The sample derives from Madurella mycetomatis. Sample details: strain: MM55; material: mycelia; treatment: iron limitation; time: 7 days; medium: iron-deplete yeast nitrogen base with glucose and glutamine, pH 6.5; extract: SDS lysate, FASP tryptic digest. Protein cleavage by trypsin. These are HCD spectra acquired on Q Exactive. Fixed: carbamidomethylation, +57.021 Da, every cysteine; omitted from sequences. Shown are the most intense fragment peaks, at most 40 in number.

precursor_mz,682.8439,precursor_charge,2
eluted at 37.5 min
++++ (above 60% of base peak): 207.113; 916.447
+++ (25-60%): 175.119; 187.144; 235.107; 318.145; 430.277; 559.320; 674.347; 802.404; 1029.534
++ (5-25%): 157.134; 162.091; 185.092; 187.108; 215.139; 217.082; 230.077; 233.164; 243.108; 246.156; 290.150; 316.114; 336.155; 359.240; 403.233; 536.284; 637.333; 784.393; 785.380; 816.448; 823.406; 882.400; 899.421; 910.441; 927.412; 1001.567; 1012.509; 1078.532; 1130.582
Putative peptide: SFTLNQDEAIAR
Confidence: 99%
Mods: none
Calculated mass: 1363.6732 Da
Precursor mass error: +0.0 ppm
Explained intensity: 79%
Bond coverage: 10 of 11
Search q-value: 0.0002
Species: Madurella mycetomatis
Peptide ends: one end was not made by the enzyme
What each peak is:
  207.113 a(2)
  916.447 y(8)
  559.320 y(5)
  318.145 b(3)-H2O
  674.347 y(6)
  235.107 b(2)
  187.144 int(TL-CO)
  802.404 y(7)
  175.119 y(1)
  1029.534 y(9)
  430.277 y(4)
  899.421 y(8)-NH3
  1130.582 y(10)
  246.156 y(2)
  336.155 b(3)
  785.380 y(7)-NH3
  359.240 y(3)
  215.139 int(TL)
  784.393 y(7)-H2O
  316.114 int(DEA)
  243.108 int(NQ)
  1012.509 y(9)-NH3